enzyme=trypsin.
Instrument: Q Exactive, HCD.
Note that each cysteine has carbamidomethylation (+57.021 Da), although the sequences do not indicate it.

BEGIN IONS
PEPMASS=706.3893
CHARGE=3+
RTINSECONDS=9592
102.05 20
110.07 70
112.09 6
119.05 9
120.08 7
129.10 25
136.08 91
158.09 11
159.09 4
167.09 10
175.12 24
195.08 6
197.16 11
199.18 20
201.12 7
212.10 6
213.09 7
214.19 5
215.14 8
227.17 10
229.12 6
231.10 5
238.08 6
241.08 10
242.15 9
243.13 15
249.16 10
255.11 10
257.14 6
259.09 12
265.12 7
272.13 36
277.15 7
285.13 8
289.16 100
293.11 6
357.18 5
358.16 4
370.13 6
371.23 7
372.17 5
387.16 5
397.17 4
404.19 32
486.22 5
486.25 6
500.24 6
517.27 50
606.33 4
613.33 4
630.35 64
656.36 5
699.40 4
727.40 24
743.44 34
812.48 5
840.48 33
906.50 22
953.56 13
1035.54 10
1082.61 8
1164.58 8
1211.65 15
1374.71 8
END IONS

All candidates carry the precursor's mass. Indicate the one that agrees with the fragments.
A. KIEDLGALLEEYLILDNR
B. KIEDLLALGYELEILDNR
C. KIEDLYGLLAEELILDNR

Answer A: KIEDLGALLEEYLILDNR.

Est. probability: 0.99
Explained peaks:
- y1, 175.12
- y2, 289.16
- y3, 404.19
- y4, 517.27
- y5, 630.35
- y6, 743.44
- y7, 906.50
- y8, 1035.54
- y9, 1164.58
- b3, 371.23
- b4, 486.25
- b6, 656.36
- b7, 727.40
- b8, 840.48
- b9, 953.56
- b10, 1082.61
- b11, 1211.65
- b11²⁺, 606.33
- b12, 1374.71
- y1-NH3, 158.09
- y2-NH3, 272.13
- y3-NH3, 387.16
- y4-NH3, 500.24
- y5-NH3, 613.33
- a2, 214.19
- a7, 699.40
- a8, 812.48
- int. LL-CO, 199.18
- int. DL-CO, 201.12
- int. IE-CO, 215.14
- int. LL, 227.17
- int. DL, 229.12
- int. EE-CO, 231.10
- int. EE-H2O, 241.08
- int. LGA, 242.15
- int. IE, 243.13
- int. YL-CO, 249.16
- int. EE, 259.09
- int. EY-CO, 265.12
- int. YL, 277.15
- int. EY, 293.11
- int. DLGA, 357.18
- int. IED, 358.16
- int. LEE, 372.17
- imm(E), 102.05
- imm(R-NH3), 112.09
- imm(Y), 136.08